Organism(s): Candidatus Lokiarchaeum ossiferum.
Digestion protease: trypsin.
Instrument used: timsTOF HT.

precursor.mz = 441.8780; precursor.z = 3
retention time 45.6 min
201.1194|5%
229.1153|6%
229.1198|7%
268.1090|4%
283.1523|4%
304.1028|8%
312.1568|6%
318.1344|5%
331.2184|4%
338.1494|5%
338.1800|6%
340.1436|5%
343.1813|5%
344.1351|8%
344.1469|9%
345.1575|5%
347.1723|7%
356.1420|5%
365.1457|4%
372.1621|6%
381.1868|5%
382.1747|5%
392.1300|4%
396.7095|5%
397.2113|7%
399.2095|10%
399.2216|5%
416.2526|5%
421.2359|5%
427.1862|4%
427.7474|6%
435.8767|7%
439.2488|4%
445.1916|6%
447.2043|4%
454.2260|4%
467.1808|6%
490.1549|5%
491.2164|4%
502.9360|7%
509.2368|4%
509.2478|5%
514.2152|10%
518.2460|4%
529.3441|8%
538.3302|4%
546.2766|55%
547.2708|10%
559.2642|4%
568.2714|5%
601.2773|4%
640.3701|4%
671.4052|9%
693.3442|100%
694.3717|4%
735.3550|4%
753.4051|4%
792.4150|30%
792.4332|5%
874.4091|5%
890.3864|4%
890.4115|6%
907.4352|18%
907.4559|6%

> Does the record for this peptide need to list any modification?
Negative.

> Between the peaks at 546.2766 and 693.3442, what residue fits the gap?
For a gap of 147.0676, the match is phenylalanine (F), with residue mass 147.0684.

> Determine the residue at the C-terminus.
Residue: arginine (R).

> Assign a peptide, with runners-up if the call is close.
STDLDVFFHSR
Match confidence: 0.99

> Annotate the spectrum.
399.2095 y3
546.2766 y4
693.3442 y5
347.1723 y5(2+)
792.4150 y6
396.7095 y6(2+)
907.4352 y7
454.2260 y7(2+)
568.2714 y9(2+)
890.4115 y7-NH3
559.2642 y9-H2O(2+)
514.2152 b5-H2O
435.8767 precursor-H2O(3+)
229.1153 DL internal
344.1469 DLD internal
372.1621 FHS internal
445.1916 TDLD internal
509.2368 DVFF internal

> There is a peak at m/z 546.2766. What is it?
mz=546.2766; ion=y4; description=the last 4 residues (FHSR), charge 1+

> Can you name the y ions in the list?
y3, y4, y5, y6, y7 and y9.

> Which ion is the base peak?
m/z 693.3442 is y5: the last 5 residues (FFHSR), charge 1+.

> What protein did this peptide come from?
Acetate--CoA ligase [ADP-forming] I subunit alpha (NEF87_000598, A0ABY6HLY8), residues 7 to 17.